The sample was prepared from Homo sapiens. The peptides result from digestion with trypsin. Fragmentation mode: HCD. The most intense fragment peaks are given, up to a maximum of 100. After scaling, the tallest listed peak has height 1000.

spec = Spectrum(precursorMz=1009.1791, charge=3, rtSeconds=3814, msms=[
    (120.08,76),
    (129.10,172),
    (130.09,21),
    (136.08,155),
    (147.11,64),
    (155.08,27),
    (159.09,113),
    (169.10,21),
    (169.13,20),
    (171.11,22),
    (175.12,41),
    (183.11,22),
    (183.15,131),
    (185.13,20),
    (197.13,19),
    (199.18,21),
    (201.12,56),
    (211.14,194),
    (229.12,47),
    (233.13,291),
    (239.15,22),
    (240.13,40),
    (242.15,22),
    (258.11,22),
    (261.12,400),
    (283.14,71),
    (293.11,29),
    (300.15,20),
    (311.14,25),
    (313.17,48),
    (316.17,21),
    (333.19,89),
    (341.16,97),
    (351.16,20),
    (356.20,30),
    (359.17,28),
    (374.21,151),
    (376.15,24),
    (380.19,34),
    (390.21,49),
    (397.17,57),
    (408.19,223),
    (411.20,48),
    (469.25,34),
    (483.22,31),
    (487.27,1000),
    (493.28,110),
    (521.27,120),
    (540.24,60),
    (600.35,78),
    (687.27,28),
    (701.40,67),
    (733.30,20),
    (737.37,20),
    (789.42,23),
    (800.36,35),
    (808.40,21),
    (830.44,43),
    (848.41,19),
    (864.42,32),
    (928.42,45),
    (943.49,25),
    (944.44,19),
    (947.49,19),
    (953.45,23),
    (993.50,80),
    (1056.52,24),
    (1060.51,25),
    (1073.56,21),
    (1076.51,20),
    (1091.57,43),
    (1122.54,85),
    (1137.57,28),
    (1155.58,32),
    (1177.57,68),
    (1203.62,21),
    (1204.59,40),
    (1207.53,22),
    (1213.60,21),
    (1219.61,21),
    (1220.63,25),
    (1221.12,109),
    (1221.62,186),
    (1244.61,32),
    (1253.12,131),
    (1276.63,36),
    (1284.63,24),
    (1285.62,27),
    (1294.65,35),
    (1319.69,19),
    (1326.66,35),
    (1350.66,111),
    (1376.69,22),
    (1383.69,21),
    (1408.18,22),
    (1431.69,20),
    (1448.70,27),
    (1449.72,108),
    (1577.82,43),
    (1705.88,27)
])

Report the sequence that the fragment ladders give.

The uncharged mass of the precursor at m/z 1009.1791 (3+) is 3024.515 Da.

The y series goes from the C-terminus, and its starting value is water plus a proton (19.018):
y1 147.11: +128.09 = K
y2 333.19: +186.08 = W
y3 390.21: +57.02 = G
y4 487.27: +97.06 = P
y5 600.35: +113.08 = L/I
y6 701.40: +101.05 = T
y7 830.44: +129.04 = E
y8 993.50: +163.06 = Y
y9 1122.54: +129.04 = E
y10 1221.62: +99.08 = V
y11 1350.66: +129.04 = E
y12 1449.72: +99.06 = V
y13 1577.82: +128.10 = K
y14 1705.88: +128.06 = Q
Final y -> MH+: 1319.64 = a gap, left open

b series, reading in from the N-terminus, initial value a proton (1.007):
b2 211.14: +210.13 = a gap that fits L/I + P (order open)
b3 374.21: +163.07 = Y
b4 521.27: +147.06 = F
b? 1060.51: +539.24 = a gap, left open
b? 1448.70: +388.19 = a gap, left open

From b 1060.51, y 1705.88 and the neutral mass: 260.14 = a gap that fits F + L/I (order open)

Together the steps give {210.13}YF{539.24}{260.14}QKVEVEYETLPGWK, with each open stretch written as its mass. L is written for L/I.

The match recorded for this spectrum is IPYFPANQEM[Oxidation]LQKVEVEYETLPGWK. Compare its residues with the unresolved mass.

IP weighs 210.137, for the gap of 210.13.
PANQE weighs 539.234, for the gap of 539.24.
M[Oxidation]L weighs 260.119, for the gap of 260.14.
Whole peptide: calculated 3024.494 Da, measured 3024.515.

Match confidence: very strong, 99%
Identified fragments: y1 +K (147.11) | y2 +W (333.19) | y3 +G (390.21) | y4 +P (487.27) | y5 +L (600.35) | y6 +T (701.40) | y7 +E (830.44) | y8 +Y (993.50) | y9 +E (1122.54) | y10 +V (1221.62) | y11 +E (1350.66) | y12 +V (1449.72) | y13 +K (1577.82) | y13²⁺ (789.42) | y14 +Q (1705.88) | y20²⁺ (1204.59) | y21²⁺ +P (1253.12) | y22²⁺ +F (1326.66) | y23²⁺ +Y (1408.18) | b2 +IP (211.14) | b3 +Y (374.21) | b4 +F (521.27) | b9 (1060.51) | b12 +M[Oxidation]LQ (1448.70) | y1-H2O (129.10) | y1-NH3 (130.09) | y2-NH3 (316.17) | y4-H2O (469.25) | y21-CH4SO²⁺ (1221.12) | y21-NH3²⁺ (1244.61) | y22-CH4SO²⁺ (1294.65) | b3-H2O (356.20) | a2 (183.15) | a4 (493.28) | int(PG) (155.08) | int(PA) (169.10) | int(VE-CO) (201.12) | int(VE) (229.12) | int(PY-CO) (233.13) | int(LQ) (242.15) | int(QE) (258.11) | int(PY) (261.12) | int(PAN) (283.14) | int(EY) (293.11) | int(YF) (311.14) | int(PGW) (341.16) | int(PYF) (408.19) | int(PANQ) (411.20) | int(PANQE) (540.24) | imm. F (120.08) | imm. Y (136.08) | imm. W (159.09)